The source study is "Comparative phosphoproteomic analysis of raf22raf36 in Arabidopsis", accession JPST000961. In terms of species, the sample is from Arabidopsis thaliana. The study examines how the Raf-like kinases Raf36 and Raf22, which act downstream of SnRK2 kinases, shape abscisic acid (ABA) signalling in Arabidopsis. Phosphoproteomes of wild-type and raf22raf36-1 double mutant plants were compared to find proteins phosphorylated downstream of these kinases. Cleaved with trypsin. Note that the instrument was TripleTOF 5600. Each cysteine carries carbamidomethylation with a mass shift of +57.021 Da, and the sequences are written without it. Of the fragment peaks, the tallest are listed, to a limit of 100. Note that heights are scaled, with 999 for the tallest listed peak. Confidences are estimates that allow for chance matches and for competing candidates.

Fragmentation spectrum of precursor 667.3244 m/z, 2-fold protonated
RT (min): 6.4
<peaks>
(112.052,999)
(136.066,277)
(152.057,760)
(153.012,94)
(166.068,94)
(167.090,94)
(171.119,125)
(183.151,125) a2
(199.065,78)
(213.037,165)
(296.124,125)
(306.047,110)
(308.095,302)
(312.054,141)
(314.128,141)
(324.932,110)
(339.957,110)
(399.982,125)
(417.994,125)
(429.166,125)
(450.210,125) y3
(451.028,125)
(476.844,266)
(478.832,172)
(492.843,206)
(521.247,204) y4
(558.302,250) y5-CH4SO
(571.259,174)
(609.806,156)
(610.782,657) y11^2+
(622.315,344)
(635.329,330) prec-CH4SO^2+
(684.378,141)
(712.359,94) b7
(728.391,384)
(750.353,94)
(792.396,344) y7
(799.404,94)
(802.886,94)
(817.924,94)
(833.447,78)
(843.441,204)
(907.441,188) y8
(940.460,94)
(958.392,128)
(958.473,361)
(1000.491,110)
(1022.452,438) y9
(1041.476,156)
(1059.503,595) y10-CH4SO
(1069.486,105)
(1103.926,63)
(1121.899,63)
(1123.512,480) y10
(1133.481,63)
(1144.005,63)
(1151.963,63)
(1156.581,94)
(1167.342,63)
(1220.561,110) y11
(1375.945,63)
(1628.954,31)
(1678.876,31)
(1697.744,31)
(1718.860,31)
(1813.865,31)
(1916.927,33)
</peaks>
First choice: LPTDDGLTAQM(+15.99)R
Reliability: secure
Competing matches: none close
Backbone bonds with an ion: 8 of 11
Precursor neutral mass: 1332.634 Da